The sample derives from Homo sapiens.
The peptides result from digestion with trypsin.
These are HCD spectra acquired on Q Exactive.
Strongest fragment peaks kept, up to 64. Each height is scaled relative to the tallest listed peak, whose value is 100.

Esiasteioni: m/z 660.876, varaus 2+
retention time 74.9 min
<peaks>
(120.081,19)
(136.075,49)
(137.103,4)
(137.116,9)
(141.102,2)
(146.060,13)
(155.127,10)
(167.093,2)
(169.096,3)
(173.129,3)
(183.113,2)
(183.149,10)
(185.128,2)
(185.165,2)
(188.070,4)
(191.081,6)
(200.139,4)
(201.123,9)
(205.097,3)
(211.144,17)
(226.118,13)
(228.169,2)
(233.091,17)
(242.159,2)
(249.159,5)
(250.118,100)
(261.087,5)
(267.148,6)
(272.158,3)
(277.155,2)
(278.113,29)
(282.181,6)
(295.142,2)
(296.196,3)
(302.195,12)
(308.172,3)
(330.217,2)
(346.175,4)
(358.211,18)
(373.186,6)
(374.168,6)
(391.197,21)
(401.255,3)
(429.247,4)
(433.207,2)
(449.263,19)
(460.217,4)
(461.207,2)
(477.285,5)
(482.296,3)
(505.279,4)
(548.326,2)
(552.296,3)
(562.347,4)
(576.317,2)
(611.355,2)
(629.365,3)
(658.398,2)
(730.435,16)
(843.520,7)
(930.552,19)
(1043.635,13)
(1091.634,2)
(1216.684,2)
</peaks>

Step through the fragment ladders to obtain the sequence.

Precursor record: m/z 660.876 | charge 2+ | neutral mass 1319.737 Da.

y series from the C-terminal end, starting value H2O + H+ (19.018):
y1 155.127: +136.109 = K(+8.01)
y2 302.195: +147.068 = F
y3 449.263: +147.068 = F
y4 562.347: +113.084 = L/I
y6 730.435: +168.088 = possibly A + P
y7 843.520: +113.085 = L/I
y8 930.552: +87.032 = S
y9 1043.635: +113.083 = L/I
End of the y ladder to MH+: 277.11 = possibly N + Y

b ladder (N-terminus first), start = proton (1.007):
b2 278.113: +277.106 = possibly N + Y
b3 391.197: +113.084 = L/I

That gives [277.106]LSL[168.088]LFFK[+8.0142]; these steps do not settle the rest. Any L could be I.

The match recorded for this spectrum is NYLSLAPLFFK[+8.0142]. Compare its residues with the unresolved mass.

277.106: NY, 277.106 by calculation
168.088: AP, 168.090 by calculation
Total: 1319.737 Da calculated, 1319.737 Da from the precursor.

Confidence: 99%
Annotation:
mz,ion
155.127,y1 +K[+8.0142]
302.195,y2 +F
449.263,y3 +F
562.347,y4 +L
730.435,y6 +AP
843.520,y7 +L
930.552,y8 +S
1043.635,y9 +L
278.113,b2 +NY
391.197,b3 +L
137.116,y1-H2O
261.087,b2-NH3
373.186,b3-H2O
374.168,b3-NH3
460.217,b4-H2O
250.118,a2
141.102,internal AP-CO
169.096,internal AP
173.129,internal LS-CO
183.113,internal LS-H2O
183.149,internal PL-CO
185.128,internal LA
201.123,internal LS
211.144,internal PL
249.159,internal YL-CO
267.148,internal FF-CO
272.158,internal SLA
277.155,internal YL
282.181,internal LAP
295.142,internal FF
358.211,internal PLF
429.247,internal APLF
505.279,internal PLFF
120.081,imm F
136.075,imm Y